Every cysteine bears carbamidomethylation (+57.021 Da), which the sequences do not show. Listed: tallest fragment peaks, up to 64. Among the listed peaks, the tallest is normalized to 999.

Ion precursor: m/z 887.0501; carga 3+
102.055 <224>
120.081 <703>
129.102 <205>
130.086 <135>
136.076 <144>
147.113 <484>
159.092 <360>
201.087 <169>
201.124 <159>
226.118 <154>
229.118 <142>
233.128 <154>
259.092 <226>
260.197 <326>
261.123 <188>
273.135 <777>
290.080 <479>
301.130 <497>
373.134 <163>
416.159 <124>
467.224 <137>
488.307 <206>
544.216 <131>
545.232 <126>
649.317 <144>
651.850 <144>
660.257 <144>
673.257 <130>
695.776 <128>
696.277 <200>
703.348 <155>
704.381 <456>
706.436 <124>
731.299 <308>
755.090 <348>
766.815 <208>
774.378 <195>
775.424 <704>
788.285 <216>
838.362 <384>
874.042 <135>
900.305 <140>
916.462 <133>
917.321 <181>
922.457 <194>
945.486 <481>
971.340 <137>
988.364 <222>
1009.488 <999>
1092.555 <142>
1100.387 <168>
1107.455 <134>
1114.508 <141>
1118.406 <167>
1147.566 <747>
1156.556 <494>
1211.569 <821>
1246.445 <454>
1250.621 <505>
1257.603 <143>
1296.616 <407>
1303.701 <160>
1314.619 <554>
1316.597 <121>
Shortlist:
#1 NWDQEDEAEEVGTFSM[Oxidation]ASEEVLK: 99%
Molecular formula: C112H167N27O46S
Calculated mass: 2658.1279 Da
Mass error: +0.2 ppm
Share of listed intensity explained: 65%
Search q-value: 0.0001
Protein: Nuclear pore complex protein Nup50 (NUP50, Q9UKX7)
Neutral mass: 2658.128 Da
Order taken from the database: N1-W2, S18-E19, E20-V21
Marked peaks:
- immonium E, 102.06
- immonium F, 120.08
- y1-H2O, 129.10
- y1-NH3, 130.09
- y1, 147.11
- immonium W, 159.09
- int. EA, 201.09
- int. EV-CO, 201.12
- int. EV, 229.12
- int. EE, 259.09
- y2, 260.20
- a2, 273.14
- b2, 301.13
- int. DQE, 373.13
- b3, 416.16
- y4, 488.31
- b4, 544.22
- b5, 673.26
- y6, 704.38
- y7, 775.42
- b6, 788.29
- b7-NH3, 900.31
- b7, 917.32
- y8, 922.46
- y9-CH4SO, 945.49
- b8-NH3, 971.34
- b8, 988.36
- y9, 1009.49
- y10-CH4SO, 1092.56
- b9-NH3, 1100.39
- y10, 1156.56
- b10, 1246.45
- y12-CH4SO, 1250.62
- y11, 1257.60
- y12-H2O, 1296.62
- y12, 1314.62

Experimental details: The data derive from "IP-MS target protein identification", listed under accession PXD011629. Experimental condition: material: SDS-PAGE gel band of immunoprecipitate; treatment: immunoprecipitation with monoclonal antibody; extract: antibody pull-down, in-gel digest. Protease: trypsin. The method of fragmentation was HCD.